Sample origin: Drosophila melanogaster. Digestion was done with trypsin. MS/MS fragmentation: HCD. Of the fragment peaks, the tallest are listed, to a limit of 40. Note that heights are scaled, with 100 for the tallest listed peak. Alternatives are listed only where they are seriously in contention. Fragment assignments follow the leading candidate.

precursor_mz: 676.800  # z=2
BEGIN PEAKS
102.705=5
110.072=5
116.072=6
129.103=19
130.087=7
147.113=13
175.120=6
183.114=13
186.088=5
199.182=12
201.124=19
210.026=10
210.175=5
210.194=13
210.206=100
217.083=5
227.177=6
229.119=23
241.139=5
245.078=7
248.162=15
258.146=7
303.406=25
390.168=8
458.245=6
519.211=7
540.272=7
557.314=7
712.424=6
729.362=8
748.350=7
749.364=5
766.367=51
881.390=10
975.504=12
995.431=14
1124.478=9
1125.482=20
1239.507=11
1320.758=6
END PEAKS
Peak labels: y(1) 147.11, y(2) 248.16, y(4) 540.27, y(6) 766.37, y(7) 881.39, y(8) 995.43, y(9) 1124.48, y(10) 1239.51, b(2) 229.12, y(1)-H2O 129.10, y(1)-NH3 130.09, y(6)-H2O 748.35, a(2) 201.12, int(PEY) 390.17, int(PEYE) 519.21
Peptide: LDENDPEYETK
Probability: 99%
Formula: C57H85N13O25 | Intensity explained: 42% | Cleavages seen: 8 of 10 | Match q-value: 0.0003 | Precursor neutral mass: 1351.585 Da | Order taken from the database: P6-E7, Y8-E9